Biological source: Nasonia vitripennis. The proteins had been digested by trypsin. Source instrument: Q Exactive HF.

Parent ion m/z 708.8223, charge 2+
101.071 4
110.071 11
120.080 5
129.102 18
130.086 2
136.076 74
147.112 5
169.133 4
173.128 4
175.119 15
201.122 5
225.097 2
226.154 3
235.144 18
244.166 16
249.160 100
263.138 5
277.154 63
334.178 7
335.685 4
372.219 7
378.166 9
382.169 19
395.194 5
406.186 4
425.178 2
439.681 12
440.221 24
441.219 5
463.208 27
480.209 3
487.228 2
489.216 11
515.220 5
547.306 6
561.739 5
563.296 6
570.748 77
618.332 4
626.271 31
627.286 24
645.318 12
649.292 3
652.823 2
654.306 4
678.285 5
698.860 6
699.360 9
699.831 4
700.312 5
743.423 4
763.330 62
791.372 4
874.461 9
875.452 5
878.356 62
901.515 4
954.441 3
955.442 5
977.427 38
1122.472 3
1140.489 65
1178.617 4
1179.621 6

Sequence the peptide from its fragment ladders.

A neutral mass of 1415.630 Da follows from the precursor at m/z 708.8223 with charge 2+.

Starting from water plus a proton (19.018), the y series reads from the C-terminus:
y1 175.119: +156.101 = R
y3 406.186: +231.067 = possibly A + C(+57.02)
y4 463.208: +57.022 = G
y5 626.271: +163.063 = Y
y6 763.330: +137.059 = H
y7 878.356: +115.026 = D
y8 977.427: +99.071 = V
y9 1140.489: +163.062 = Y
Delta (MH+ - last y): 276.15 = possibly L/I + Y

The b series is read from the N-terminus and starts from a proton (1.007):
b2 277.154: +276.147 = possibly L/I + Y
b3 440.221: +163.067 = Y
b5 654.306: +214.085 = possibly D + V
b6 791.372: +137.066 = H
b7 954.441: +163.069 = Y

Together the steps give <276.147>YVDHYG<231.067>R, with each open stretch written as its mass.

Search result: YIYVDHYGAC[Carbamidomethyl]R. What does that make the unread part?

Gap 276.147 -> YI (276.147)
Gap 231.067 -> AC[Carbamidomethyl] (231.068)
Whole peptide: calculated 1415.629 Da, measured 1415.630.

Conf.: very strong, 99%
Peak assignments:
imm H	110.071
imm Y	136.076
y1	175.119
internal YV-CO	235.144
a2	249.160
internal YV	263.138
b2	277.154
internal YVD	378.166
y6²⁺	382.169
y3	406.186
y7²⁺	439.681
b3	440.221
y4	463.208
y8-H2O²⁺	480.209
y8²⁺	489.216
internal YVDH	515.220
y9-H2O²⁺	561.739
y9²⁺	570.748
y5	626.271
y10²⁺	627.286
b5	654.306
p-NH3²⁺	700.312
y6	763.330
b6	791.372
y7	878.356
b7	954.441
y8	977.427
y9-H2O	1122.472
y9	1140.489